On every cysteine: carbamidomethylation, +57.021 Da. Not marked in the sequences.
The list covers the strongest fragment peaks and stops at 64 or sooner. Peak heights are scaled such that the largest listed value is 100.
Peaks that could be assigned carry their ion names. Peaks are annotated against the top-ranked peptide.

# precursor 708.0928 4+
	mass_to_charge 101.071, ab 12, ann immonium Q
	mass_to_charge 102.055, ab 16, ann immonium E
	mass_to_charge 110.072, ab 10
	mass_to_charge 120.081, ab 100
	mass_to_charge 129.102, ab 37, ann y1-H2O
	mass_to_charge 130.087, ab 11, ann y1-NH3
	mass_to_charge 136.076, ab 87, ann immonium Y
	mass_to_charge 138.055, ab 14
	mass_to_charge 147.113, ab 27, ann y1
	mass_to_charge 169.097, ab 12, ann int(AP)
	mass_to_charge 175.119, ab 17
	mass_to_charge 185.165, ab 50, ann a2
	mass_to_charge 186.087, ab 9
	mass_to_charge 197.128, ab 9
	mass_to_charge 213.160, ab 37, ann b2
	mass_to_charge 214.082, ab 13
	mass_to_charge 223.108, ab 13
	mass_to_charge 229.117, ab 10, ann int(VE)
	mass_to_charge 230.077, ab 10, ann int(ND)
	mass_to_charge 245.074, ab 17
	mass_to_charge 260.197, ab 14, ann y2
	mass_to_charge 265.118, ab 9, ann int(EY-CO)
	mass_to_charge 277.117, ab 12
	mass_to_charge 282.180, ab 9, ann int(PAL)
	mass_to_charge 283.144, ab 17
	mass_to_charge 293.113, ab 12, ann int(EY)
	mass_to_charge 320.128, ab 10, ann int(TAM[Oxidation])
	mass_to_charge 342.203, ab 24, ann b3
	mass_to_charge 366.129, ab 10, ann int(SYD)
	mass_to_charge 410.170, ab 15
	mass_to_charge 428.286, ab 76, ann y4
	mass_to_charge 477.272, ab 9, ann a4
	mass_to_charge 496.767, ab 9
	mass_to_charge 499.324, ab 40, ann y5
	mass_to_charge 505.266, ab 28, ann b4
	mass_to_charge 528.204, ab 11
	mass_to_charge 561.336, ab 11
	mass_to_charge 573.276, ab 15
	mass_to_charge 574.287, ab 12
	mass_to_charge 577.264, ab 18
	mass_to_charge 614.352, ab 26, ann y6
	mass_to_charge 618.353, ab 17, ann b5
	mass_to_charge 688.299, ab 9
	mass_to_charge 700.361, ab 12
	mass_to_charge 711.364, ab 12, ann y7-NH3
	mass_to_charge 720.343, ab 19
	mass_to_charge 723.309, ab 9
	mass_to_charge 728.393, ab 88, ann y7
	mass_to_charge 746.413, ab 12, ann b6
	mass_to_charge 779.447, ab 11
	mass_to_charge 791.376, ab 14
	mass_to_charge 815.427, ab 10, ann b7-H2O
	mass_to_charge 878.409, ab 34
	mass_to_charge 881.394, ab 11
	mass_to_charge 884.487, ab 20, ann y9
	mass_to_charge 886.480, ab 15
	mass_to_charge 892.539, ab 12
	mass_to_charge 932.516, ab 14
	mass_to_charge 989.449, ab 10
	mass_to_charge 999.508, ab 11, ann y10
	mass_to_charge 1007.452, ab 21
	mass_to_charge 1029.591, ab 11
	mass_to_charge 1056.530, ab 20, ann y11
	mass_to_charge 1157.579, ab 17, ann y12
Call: IVEYLQSYDEITAM[Oxidation]TGDGVNDAPALK
Assignment confidence: 99%
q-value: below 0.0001
Source protein: Sarcoplasmic/endoplasmic reticulum calcium ATPase 1 (Atp2a1, Q8R429)
Residues: 687-712
Organism: Mus musculus
Observed mass: 2828.342 Da

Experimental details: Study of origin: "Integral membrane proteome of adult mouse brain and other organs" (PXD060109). Organism(s): Mus musculus. Conditions of this sample: genotype: wild type; material: skeletal muscle; extract: integral membrane fraction (carbonate-extracted); time: adult. Digest: trypsin.